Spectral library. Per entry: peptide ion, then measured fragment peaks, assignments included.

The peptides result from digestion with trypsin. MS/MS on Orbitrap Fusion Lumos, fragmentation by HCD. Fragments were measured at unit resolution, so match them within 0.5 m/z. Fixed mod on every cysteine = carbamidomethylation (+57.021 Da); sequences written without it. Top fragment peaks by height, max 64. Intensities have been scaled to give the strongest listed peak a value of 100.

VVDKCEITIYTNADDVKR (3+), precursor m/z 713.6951
* m/z = 171.1 intensity = 21.3 ann = a2+
* m/z = 173.1 intensity = 19.7
* m/z = 175.2 intensity = 21.5 ann = y1+
* m/z = 187.1 intensity = 29.9
* m/z = 199.1 intensity = 24.9 ann = b2+
* m/z = 215.1 intensity = 26.8
* m/z = 244.1 intensity = 26.0
* m/z = 284.2 intensity = 23.2
* m/z = 399.2 intensity = 22.4 ann = y10+++
* m/z = 402.2 intensity = 27.7 ann = y3+
* m/z = 403.2 intensity = 22.8
* m/z = 413.2 intensity = 43.8
* m/z = 442.4 intensity = 19.9 ann = b4+
* m/z = 457.2 intensity = 33.9
* m/z = 459.9 intensity = 20.0 ann = y8++
* m/z = 489.3 intensity = 22.5
* m/z = 517.2 intensity = 37.1 ann = y4+
* m/z = 526.4 intensity = 30.7
* m/z = 527.3 intensity = 22.7
* m/z = 541.2 intensity = 22.0 ann = y9++
* m/z = 549.3 intensity = 51.6
* m/z = 572.2 intensity = 21.7
* m/z = 598.4 intensity = 19.8
* m/z = 604.3 intensity = 20.5
* m/z = 605.6 intensity = 50.2
* m/z = 606.4 intensity = 44.4
* m/z = 607.4 intensity = 27.8
* m/z = 613.4 intensity = 20.5
* m/z = 619.9 intensity = 20.9
* m/z = 632.4 intensity = 41.9 ann = y5+
* m/z = 646.4 intensity = 21.4
* m/z = 647.5 intensity = 19.2
* m/z = 656.2 intensity = 35.4
* m/z = 670.2 intensity = 19.2
* m/z = 695.3 intensity = 51.6
* m/z = 696.3 intensity = 46.3
* m/z = 703.5 intensity = 75.3 ann = y6+
* m/z = 704.5 intensity = 36.9 ann = y6+ isotope
* m/z = 705.4 intensity = 21.2
* m/z = 727.6 intensity = 19.8
* m/z = 760.4 intensity = 20.6
* m/z = 802.5 intensity = 39.1
* m/z = 817.5 intensity = 29.7 ann = y7+
* m/z = 818.5 intensity = 38.9
* m/z = 851.4 intensity = 20.7
* m/z = 898.4 intensity = 25.2
* m/z = 901.6 intensity = 59.5
* m/z = 902.4 intensity = 30.4
* m/z = 918.6 intensity = 100.0 ann = y8+
* m/z = 919.5 intensity = 34.7 ann = y8+ isotope
* m/z = 927.5 intensity = 31.5 ann = b8-H2O+
* m/z = 931.5 intensity = 19.7
* m/z = 933.6 intensity = 22.7
* m/z = 945.5 intensity = 39.2 ann = b8+
* m/z = 1014.6 intensity = 34.7
* m/z = 1026.5 intensity = 20.7
* m/z = 1027.6 intensity = 19.6
* m/z = 1053.5 intensity = 37.3
* m/z = 1064.6 intensity = 19.8 ann = y9-NH3+
* m/z = 1081.5 intensity = 58.1 ann = y9+
* m/z = 1082.5 intensity = 35.1 ann = y9+ isotope
* m/z = 1096.5 intensity = 19.8
* m/z = 1097.5 intensity = 30.6
* m/z = 1295.7 intensity = 20.9 ann = y11+
Probability correct: 0.99

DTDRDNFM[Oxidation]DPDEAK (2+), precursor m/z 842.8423
* m/z = 213.1 intensity = 8.6
* m/z = 218.1 intensity = 20.0 ann = y2+
* m/z = 329.2 intensity = 8.9 ann = y3-H2O+
* m/z = 342.1 intensity = 11.3
* m/z = 347.2 intensity = 11.9 ann = y3+
* m/z = 413.2 intensity = 12.7
* m/z = 431.3 intensity = 5.6
* m/z = 462.3 intensity = 5.3 ann = y4+
* m/z = 488.3 intensity = 7.0 ann = b4+
* m/z = 541.3 intensity = 8.6 ann = y5-H2O+
* m/z = 559.3 intensity = 80.5 ann = y5+
* m/z = 560.3 intensity = 17.2 ann = y5+ isotope
* m/z = 603.2 intensity = 6.1 ann = b5+
* m/z = 638.0 intensity = 6.0
* m/z = 669.8 intensity = 6.1 ann = b11++
* m/z = 674.4 intensity = 10.0 ann = y6+
* m/z = 677.4 intensity = 5.4 ann = y11++
* m/z = 689.2 intensity = 4.4 ann = a6+
* m/z = 703.4 intensity = 5.2
* m/z = 717.2 intensity = 6.2 ann = b6+
* m/z = 718.2 intensity = 5.3
* m/z = 753.5 intensity = 6.2
* m/z = 758.5 intensity = 6.1
* m/z = 759.4 intensity = 5.6
* m/z = 761.2 intensity = 5.3
* m/z = 762.4 intensity = 5.9
* m/z = 763.5 intensity = 7.3
* m/z = 778.4 intensity = 17.7
* m/z = 779.5 intensity = 7.5
* m/z = 782.2 intensity = 7.2
* m/z = 785.4 intensity = 8.3 ann = y13++
* m/z = 791.0 intensity = 8.6
* m/z = 802.5 intensity = 8.8
* m/z = 811.1 intensity = 100.0
* m/z = 812.0 intensity = 9.9
* m/z = 814.6 intensity = 11.4
* m/z = 815.5 intensity = 6.9
* m/z = 824.5 intensity = 4.5
* m/z = 825.5 intensity = 14.9
* m/z = 826.4 intensity = 5.8
* m/z = 834.3 intensity = 15.9
* m/z = 836.4 intensity = 12.9 ann = a7+
* m/z = 837.4 intensity = 8.5
* m/z = 864.4 intensity = 6.3 ann = b7+
* m/z = 947.4 intensity = 10.7
* m/z = 1011.4 intensity = 18.0 ann = b8+
* m/z = 1012.5 intensity = 5.7 ann = b8+ isotope
* m/z = 1044.6 intensity = 4.3
* m/z = 1062.5 intensity = 75.7
* m/z = 1063.4 intensity = 34.3
* m/z = 1108.3 intensity = 5.9 ann = b9-H2O+
* m/z = 1109.5 intensity = 4.7
* m/z = 1126.5 intensity = 56.1 ann = b9+
* m/z = 1127.5 intensity = 25.0 ann = b9+ isotope
* m/z = 1274.6 intensity = 14.9
* m/z = 1275.5 intensity = 11.2
* m/z = 1338.5 intensity = 13.4 ann = b11+
* m/z = 1403.6 intensity = 8.0
* m/z = 1404.5 intensity = 9.9
* m/z = 1467.6 intensity = 9.1 ann = b12+
* m/z = 1468.5 intensity = 6.4 ann = b12+ isotope
* m/z = 1474.5 intensity = 7.3
* m/z = 1538.7 intensity = 7.3 ann = b13+
* m/z = 1539.7 intensity = 4.6 ann = b13+ isotope
Probability correct: 0.99